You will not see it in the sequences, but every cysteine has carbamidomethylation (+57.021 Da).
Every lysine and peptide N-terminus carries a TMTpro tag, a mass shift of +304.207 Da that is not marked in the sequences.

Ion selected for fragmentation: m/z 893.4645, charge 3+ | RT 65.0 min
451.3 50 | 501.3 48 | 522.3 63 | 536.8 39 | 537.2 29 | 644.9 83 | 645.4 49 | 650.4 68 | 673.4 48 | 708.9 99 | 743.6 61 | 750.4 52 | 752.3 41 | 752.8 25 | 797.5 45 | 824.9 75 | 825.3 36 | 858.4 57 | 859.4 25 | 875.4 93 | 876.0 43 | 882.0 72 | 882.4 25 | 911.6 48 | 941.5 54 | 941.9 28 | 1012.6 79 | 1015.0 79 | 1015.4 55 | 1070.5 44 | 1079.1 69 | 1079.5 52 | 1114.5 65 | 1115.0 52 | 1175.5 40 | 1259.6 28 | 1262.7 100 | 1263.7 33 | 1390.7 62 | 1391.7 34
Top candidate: GAVAFHNATDGASYTNFQAK - 0.99
Elemental formula: C107[13C]14H182N28[15N]4O36
Monoisotopic mass: 2677.3746 Da
Error: -1.1 ppm
Explained intensity: 60%
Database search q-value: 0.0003
Protein: Alpha-amylase (KY5_2222, A0A291Q620)
Residues: 391-410
Neutral mass: 2677.372 Da
Ion assignments:
451.3 50 (y1) | 501.3 48 (b7 2+) | 522.3 63 (y2) | 536.8 39 (b8 2+) | 537.2 29 (unknown) | 644.9 83 (b10 2+) | 645.4 49 (unknown) | 650.4 68 (y3) | 673.4 48 (b11 2+) | 708.9 99 (b12 2+) | 743.6 61 (unknown) | 750.4 52 (b5) | 752.3 41 (b13 2+) | 752.8 25 (unknown) | 797.5 45 (y4) | 824.9 75 (unknown) | 825.3 36 (unknown) | 858.4 57 (unknown) | 859.4 25 (unknown) | 875.4 93 (unknown) | 876.0 43 (unknown) | 882.0 72 (unknown) | 882.4 25 (unknown) | 911.6 48 (y5) | 941.5 54 (b16 2+) | 941.9 28 (unknown) | 1012.6 79 (y6) | 1015.0 79 (b17 2+) | 1015.4 55 (unknown) | 1070.5 44 (unknown) | 1079.1 69 (b18 2+) | 1079.5 52 (unknown) | 1114.5 65 (b19 2+) | 1115.0 52 (unknown) | 1175.5 40 (y7) | 1259.6 28 (unknown) | 1262.7 100 (y8) | 1263.7 33 (y8 13C) | 1390.7 62 (y10) | 1391.7 34 (y10 13C)

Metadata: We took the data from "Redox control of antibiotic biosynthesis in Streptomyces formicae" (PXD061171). The sample was prepared from Streptomyces formicae. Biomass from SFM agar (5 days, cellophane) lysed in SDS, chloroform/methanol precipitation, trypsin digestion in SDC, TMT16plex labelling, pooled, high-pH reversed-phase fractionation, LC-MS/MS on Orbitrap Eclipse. Conditions of this sample: material: whole-cell biomass; medium: SFM agar; time: 5 days growth. The protein sample was treated with trypsin for digestion. Note that the data were acquired on Orbitrap Eclipse with CID fragmentation. Fragment masses are of low resolution, good to about 0.5 m/z.